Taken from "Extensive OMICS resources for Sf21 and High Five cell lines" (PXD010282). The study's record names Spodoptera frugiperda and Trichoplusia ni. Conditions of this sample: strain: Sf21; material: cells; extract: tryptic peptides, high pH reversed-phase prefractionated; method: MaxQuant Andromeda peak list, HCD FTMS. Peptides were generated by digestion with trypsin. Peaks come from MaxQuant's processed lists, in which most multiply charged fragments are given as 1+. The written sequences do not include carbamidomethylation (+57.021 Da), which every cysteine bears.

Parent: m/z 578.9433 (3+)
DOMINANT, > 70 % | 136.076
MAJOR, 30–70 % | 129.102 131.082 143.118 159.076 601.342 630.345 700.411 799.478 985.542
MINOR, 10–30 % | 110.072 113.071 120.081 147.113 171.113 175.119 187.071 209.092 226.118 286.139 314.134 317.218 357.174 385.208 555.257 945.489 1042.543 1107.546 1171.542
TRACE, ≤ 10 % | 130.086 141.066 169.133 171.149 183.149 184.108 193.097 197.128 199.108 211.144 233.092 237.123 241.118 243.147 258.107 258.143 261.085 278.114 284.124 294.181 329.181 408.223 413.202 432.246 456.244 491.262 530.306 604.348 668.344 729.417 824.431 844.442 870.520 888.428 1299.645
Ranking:
- GTYNKPGEGYLM[+15.9949]NFK (confidence 99%)
Error: -0.1 ppm
Cleavages seen: 9 of 14
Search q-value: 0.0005
Measured neutral mass: 1733.808 Da
Residues whose order the peaks leave open: G1-T2, Y3-N4, P6-E8, G9-Y10
Marked peaks: 136.076 [immonium Y]; 129.102 [y_1-H2O+]; 131.082 [a_2+]; 159.076 [b_2+]; 1171.542 [y_10+]; 1107.546 [y_10-CH4SO+]; 147.113 [y_1+]; 120.081 [immonium F]; 555.257 [y_4+]; 668.344 [y_5+]; 130.086 [y_1-NH3+]; 141.066 [b_2-H2O+]; 491.262 [y_4-CH4SO+]; 294.181 [y_2+]; 604.348 [y_5-CH4SO+]; 408.223 [y_3+]; 284.124 [int(PGE)]; 824.431 [y_7-CH4SO+]; 1299.645 [y_11+]; 888.428 [y_7+]